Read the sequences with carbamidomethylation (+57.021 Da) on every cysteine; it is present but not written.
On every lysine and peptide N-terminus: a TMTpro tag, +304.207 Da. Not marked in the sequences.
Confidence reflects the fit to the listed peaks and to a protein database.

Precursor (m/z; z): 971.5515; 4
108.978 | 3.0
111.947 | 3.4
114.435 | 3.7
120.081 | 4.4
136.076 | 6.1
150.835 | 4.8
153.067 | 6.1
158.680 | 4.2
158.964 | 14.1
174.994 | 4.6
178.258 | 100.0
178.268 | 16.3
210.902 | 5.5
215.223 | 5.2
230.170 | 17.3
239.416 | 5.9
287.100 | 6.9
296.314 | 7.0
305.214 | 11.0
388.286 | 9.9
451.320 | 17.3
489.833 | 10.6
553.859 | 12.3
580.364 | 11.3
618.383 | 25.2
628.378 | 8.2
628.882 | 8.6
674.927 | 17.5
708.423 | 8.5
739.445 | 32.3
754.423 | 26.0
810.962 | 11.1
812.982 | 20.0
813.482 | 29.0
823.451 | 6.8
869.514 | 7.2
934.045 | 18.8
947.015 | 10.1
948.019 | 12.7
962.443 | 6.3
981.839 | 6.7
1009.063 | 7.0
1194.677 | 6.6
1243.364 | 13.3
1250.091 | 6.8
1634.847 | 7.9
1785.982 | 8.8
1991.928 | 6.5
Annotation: 451.32 is y1 +K; 708.42 is y3 +EQ; 823.45 is y4 +D; 628.38 is y5++ +K; 1009.06 is y11++; 489.83 is b3++ +KLQ; 553.86 is b4++ +Q; 618.38 is b5++ +E; 674.93 is b6++ +L; 739.45 is b7++ +E; 812.98 is b8++ +F; 869.51 is b9++ +L; 934.05 is b10++ +E; 120.08 is imm(F); 136.08 is imm(Y); 305.21 is cleaved tag; 628.88 is y5++ M+1; 813.48 is b8++ M+1
Best candidate: KLQQELEFLEVQEEYIKDEQK
Confidence: 0.98
PTMs: only the fixed ones; Formula: C151[13C]28H288N32[15N]8O53; Calculated monoisotopic mass: 3882.1773 Da; Share of listed intensity explained: 42%; From protein: 26S proteasome regulatory subunit 6B (Psmc4, P54775); Location: 46-66; Protein's organism: Mus musculus; Precursor neutral mass: 3882.177 Da

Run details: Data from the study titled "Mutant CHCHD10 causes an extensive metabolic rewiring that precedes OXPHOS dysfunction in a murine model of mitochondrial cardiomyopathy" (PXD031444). Material from Mus musculus was analysed. Sample details: material: heart. For digestion, trypsin was used. Note that the data were acquired on Orbitrap Fusion Lumos with HCD fragmentation.